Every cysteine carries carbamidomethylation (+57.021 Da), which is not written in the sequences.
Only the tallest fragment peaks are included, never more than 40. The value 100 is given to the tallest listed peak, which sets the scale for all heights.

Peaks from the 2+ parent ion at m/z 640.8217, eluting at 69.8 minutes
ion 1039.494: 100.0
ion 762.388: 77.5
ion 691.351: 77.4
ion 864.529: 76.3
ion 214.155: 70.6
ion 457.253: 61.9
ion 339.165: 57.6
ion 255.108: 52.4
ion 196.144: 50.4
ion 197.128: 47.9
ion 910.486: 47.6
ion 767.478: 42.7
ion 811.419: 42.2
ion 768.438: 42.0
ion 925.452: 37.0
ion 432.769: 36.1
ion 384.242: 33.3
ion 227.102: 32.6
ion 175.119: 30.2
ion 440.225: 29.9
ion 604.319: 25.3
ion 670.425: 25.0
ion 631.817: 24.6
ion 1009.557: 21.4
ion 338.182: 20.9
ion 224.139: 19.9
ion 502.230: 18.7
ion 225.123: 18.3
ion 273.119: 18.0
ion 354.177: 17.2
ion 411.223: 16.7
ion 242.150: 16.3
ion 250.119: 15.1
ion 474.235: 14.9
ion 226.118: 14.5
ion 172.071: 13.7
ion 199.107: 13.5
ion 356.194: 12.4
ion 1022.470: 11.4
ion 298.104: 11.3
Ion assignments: 175.119 y1 +R, 457.253 y4 +PQG, 604.319 y5 +F, 691.351 y6 +S, 762.388 y7 +A, 925.452 y8 +Y, 1039.494 y9 +N, 242.150 b2 +QI, 356.194 b3 +N, 440.225 y4-NH3, 1022.470 y9-NH3, 224.139 b2-H2O, 225.123 b2-NH3, 338.182 b3-H2O, 339.165 b3-NH3, 502.230 b4-NH3, 214.155 a2, 631.817 parent-H2O^2, 226.118 internal-PQ
Possible peptides: {"QINYASFPQGR": 0.99}
Mods: none
Elemental formula: C57H85N17O17
Theoretical neutral mass: 1279.6309 Da
Share of listed intensity explained: 52%
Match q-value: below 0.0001
Source protein: Oxidoreductase, molybdopterin-binding protein (SPO2389, Q5LQU6)
Residues: 382-392
Protein's organism: Ruegeria pomeroyi

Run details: Species listed for the study: Alteromonas macleodii and Ruegeria pomeroyi DSS-3. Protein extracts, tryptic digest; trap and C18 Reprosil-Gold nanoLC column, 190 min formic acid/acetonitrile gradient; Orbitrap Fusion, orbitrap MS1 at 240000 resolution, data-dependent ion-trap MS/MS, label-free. The sample: strain: DSS-3; material: cells; medium: acetate. Protein digestion was performed with trypsin. These spectra were measured on Orbitrap Fusion.